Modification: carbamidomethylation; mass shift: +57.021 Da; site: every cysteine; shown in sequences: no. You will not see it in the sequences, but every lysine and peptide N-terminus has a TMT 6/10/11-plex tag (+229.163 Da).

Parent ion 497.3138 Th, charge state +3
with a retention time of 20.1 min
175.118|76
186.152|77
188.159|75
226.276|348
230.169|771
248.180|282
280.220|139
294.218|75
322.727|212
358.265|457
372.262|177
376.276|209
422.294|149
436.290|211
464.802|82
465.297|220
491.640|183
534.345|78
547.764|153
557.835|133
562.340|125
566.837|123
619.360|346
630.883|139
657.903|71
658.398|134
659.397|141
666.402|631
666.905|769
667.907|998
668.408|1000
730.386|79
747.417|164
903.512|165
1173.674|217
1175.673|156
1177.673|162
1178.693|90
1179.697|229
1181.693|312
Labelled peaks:
ion	m/z
y1	376.276
y3	562.340
y4	619.360
y5	747.417
y7	903.512
b1++	294.218
b2++	322.727
b3++	372.262
b4++	436.290
b5++	464.802
b7++	557.835
y1-H2O	358.265
y5-NH3	730.386
prec-NH3+++	491.640
tag ion	230.169
Candidate: KGVQGGEK
Certainty: 99%
Chemical formula: C57[13C]12H119N14[15N]3O18
Theoretical neutral mass: 1488.9233 Da
Mass error: -2.5 ppm
Share of listed intensity explained: 33%
Bond coverage: 6 of 7
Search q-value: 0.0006
Source protein: Testis-specific Y-encoded-like protein 1 (TSPYL1, Q9H0U9)
Organism: Homo sapiens
Neutral mass: 1488.920 Da

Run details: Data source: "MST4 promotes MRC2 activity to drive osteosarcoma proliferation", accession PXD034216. Source organism: Homo sapiens. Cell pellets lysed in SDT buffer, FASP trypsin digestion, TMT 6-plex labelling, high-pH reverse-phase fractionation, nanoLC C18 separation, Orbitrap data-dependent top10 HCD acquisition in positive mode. Experimental condition: strain: SaOS-2; material: osteosarcoma cells; tmt mix: MST4 overexpression and empty vector control, three replicates each. Peptides were produced with trypsin as the protease. The measurements used Orbitrap Fusion as the mass spectrometer and HCD for fragmentation.